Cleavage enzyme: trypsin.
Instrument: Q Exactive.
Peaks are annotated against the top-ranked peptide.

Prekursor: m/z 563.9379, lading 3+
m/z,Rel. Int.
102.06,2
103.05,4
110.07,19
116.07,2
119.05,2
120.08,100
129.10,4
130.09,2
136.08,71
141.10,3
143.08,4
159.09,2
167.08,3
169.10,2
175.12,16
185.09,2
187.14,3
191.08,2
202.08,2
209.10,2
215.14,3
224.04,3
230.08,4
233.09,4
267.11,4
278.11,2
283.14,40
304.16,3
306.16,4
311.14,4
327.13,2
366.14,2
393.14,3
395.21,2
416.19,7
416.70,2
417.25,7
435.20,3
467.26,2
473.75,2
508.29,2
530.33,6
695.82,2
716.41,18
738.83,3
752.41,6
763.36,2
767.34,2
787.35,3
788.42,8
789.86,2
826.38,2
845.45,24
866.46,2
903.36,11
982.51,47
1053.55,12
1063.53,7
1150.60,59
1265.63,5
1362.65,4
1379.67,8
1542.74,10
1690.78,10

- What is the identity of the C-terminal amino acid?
  R (arginine).

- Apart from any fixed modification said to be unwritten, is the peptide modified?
  No, nothing to report.

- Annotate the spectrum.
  {"y1 +R": 175.12, "y2 +E": 304.16, "y3 +L": 417.25, "y4 +I": 530.33, "y5 +W": 716.41, "y6 +E": 845.45, "y7 +H": 982.51, "y8 +A": 1053.55, "y9 +P": 1150.60, "y10 +D": 1265.63, "y11 +N": 1379.67, "y12 +Y": 1542.74, "b2 +FY": 311.14, "y11-NH3": 1362.65, "y12-NH3++": 763.36, "a2": 283.14, "PA-CO internal": 141.10, "PA internal": 169.10, "ND-CO internal": 202.08, "AH internal": 209.10, "ND internal": 230.08, "HE internal": 267.11, "YN internal": 278.11, "PAH internal": 306.16, "NDP internal": 327.13, "YND internal": 393.14, "PAHE internal": 435.20, "immonium E": 102.06, "immonium H": 110.07, "immonium F": 120.08, "immonium Y": 136.08, "immonium W": 159.09}

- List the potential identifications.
  FYNDPAHEWILER, probability 99%

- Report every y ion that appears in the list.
  y1, y2, y3, y4, y5, y6, y7, y8, y9, y10, y11 and y12.

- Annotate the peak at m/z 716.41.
  Ion: y5. m/z: 716.41. Corresponds to the last 5 residues (WILER), charge 1+.

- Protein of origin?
  5-deoxy-glucuronate isomerase (iolB, P42413), residues 259 to 271.